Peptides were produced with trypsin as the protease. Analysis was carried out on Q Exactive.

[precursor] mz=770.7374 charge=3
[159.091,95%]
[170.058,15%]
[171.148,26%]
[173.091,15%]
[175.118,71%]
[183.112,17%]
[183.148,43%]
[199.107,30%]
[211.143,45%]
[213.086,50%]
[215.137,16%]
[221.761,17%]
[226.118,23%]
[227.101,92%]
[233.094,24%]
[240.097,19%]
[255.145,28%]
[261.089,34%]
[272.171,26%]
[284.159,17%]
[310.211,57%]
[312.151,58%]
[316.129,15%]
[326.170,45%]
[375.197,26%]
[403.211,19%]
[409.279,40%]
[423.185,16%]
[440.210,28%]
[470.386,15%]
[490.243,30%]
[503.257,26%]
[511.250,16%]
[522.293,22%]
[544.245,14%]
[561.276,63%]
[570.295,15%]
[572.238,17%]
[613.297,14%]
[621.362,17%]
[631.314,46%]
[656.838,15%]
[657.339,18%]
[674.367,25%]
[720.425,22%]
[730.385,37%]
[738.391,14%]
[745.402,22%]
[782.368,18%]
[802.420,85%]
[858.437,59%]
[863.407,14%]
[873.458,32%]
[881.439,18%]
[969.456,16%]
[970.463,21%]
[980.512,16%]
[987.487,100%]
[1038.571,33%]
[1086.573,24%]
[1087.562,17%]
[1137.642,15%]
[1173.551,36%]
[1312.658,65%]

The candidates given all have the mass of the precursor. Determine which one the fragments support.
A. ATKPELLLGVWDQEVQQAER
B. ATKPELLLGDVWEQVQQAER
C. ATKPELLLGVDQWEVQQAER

B.

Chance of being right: 99%
Identified fragments:
mz,ion
159.091,imm. W
173.091,b2
175.118,y1
255.145,b5-H2O++
284.159,b3-NH3
375.197,y3
503.257,y4
613.297,y5-H2O
631.314,y5
730.385,y6
858.437,y7
969.456,y8-H2O
970.463,y8-NH3
987.487,y8
1038.571,b10
1137.642,b11
1173.551,y9